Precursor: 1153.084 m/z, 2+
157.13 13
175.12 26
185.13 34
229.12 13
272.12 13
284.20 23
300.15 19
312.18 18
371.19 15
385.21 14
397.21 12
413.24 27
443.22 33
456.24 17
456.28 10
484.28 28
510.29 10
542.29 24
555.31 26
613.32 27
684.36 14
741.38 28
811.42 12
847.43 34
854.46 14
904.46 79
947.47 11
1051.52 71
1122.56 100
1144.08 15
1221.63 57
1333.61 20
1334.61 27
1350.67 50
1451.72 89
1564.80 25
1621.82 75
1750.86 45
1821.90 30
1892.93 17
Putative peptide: ALVEAAEGLTEVAFGPHAVMHR, very likely, 90%
Mods: none | Elemental formula: C102H161N29O30S | Matched intensity: 91% | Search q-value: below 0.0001 | Observed mass: 2304.153 Da
Peak annotations: a2 = 157.13, y1 = 175.12, b2 = 185.13, VE internal = 229.12, EAA internal = 272.12, b3 = 284.20, VEA internal = 300.15, y2 = 312.18, VEAA internal = 371.19, b4 = 413.24, y3 = 443.22, a5 = 456.28, b5 = 484.28, y4 = 542.29, b6 = 555.31, y5 = 613.32, b7 = 684.36, b8 = 741.38, y15(2+) = 811.42, y7 = 847.43, b9 = 854.46, y8 = 904.46, y9 = 1051.52, y10 = 1122.56, precursor-H2O(2+) = 1144.08, y11 = 1221.63, y12 = 1350.67, y13 = 1451.72, y14 = 1564.80, y15 = 1621.82, y16 = 1750.86, y17 = 1821.90, y18 = 1892.93

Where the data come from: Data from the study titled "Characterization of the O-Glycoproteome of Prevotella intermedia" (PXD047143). The sample analysed here came from Prevotella intermedia ATCC 25611 = DSM 20706. Sample conditions: strain: ATCC 25611. Proteolysis: trypsin. The instrument used was Orbitrap Fusion Lumos.